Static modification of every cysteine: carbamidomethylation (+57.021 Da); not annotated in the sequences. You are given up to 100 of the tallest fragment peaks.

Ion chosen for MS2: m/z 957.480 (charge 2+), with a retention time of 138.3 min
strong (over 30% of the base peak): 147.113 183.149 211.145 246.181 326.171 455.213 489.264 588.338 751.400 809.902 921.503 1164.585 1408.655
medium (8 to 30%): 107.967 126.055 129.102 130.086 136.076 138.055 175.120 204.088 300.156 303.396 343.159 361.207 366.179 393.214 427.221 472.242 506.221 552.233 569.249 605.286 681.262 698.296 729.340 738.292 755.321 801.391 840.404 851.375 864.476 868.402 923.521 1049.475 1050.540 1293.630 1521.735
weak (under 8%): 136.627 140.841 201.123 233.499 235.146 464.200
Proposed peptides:
- [Gln->pyro-Glu]-QAIPLDENEGIYVQDVK, 99%
Mods: cyclisation to pyroglutamate on the N-terminus | Theoretical neutral mass: 1912.9418 Da | Bonds covered: 14 of 16 | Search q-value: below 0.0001 | Neutral mass: 1912.945 Da
Ion assignments:
129.10	y1-H2O
130.09	y1-NH3
136.08	imm. Y
147.11	y1
183.15	int IP-CO
211.15	int IP
246.18	y2
300.16	int EGI
326.17	int PLD
343.16	int VQD
361.21	y3
393.21	b4
455.21	int PLDE
472.24	y4-NH3
489.26	y4
506.22	int YVQD
588.34	y5
698.30	int PLDENE
751.40	y6
801.39	y14-NH3^2+
809.90	y14^2+
864.48	y7
921.50	y8
1050.54	y9
1164.59	y10
1293.63	y11
1408.66	y12
1521.74	y13

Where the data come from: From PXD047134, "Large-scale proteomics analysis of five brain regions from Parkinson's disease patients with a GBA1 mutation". This one is from Homo sapiens. Sample details: material: brain tissue; clinical group: idiopathic Parkinson's disease. Protein digestion was performed with trypsin. Acquisition: HCD on Q Exactive HF.